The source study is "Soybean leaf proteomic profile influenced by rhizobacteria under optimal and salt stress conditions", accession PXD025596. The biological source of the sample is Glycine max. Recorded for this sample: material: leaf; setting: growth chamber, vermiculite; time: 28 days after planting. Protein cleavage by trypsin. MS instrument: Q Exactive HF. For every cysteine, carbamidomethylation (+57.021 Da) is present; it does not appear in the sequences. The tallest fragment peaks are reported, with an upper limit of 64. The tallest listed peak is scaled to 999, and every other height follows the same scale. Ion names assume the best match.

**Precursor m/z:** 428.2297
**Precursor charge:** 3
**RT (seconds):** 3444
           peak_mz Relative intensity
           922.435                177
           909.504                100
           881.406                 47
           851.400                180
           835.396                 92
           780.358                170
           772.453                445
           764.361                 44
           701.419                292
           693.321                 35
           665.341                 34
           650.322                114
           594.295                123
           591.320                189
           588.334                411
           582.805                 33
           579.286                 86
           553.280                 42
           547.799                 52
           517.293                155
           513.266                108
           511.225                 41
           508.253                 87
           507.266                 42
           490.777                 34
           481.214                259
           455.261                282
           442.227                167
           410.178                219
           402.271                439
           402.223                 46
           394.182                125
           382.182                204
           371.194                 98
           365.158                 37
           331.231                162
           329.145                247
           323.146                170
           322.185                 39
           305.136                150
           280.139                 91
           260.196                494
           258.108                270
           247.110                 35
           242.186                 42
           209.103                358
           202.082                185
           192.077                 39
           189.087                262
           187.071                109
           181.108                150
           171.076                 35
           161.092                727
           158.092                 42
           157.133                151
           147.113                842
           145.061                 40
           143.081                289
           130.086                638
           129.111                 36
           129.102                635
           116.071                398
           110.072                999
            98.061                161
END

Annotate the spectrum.
- y(1) +K, 147.113
- y(2) +L, 260.196
- y(3) +A, 331.231
- y(4) +A, 402.271
- y(5) +D, 517.293
- y(6) +A, 588.334
- y(7) +I, 701.419
- y(8) +A, 772.453
- y(9) +H, 909.504
- y(9)^2, 455.261
- y(10)^2 +A, 490.777
- y(11)^2 +N, 547.799
- y(12)^2 +S, 591.320
- b(2) +TS, 189.087
- b(5) +NAH, 511.225
- b(9), 881.406
- y(1)-H2O, 129.102
- y(1)-NH3, 130.086
- y(2)-H2O, 242.186
- y(12)-NH3^2, 582.805
- b(2)-H2O, 171.076
- b(5)-H2O^2, 247.110
- a(2), 161.092
- int(AA), 143.081
- int(AH-CO), 181.108
- int(AD), 187.071
- int(SN), 202.082
- int(AH), 209.103
- int(ADA), 258.108
- int(AHA), 280.139
- int(HAI), 322.185
- int(NAH), 323.146
- int(ADAA), 329.145
- int(AIAD), 371.194
- int(NAHA), 394.182
- int(SNAH), 410.178
- immonium H, 110.072

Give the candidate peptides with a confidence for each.
TSNAHAIADAALK [0.99]

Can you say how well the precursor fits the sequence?
Calc. m/z 428.2298, error -0.3 ppm.

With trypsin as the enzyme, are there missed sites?
The peptide contains none.

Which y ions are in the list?
y1, y2, y3, y4, y5, y6, y7, y8, y9, y10, y11 and y12.

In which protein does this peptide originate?
Glycine cleavage system P protein (LOC100819714, I1M923), residues 483 to 495 (shared; other genes: 1).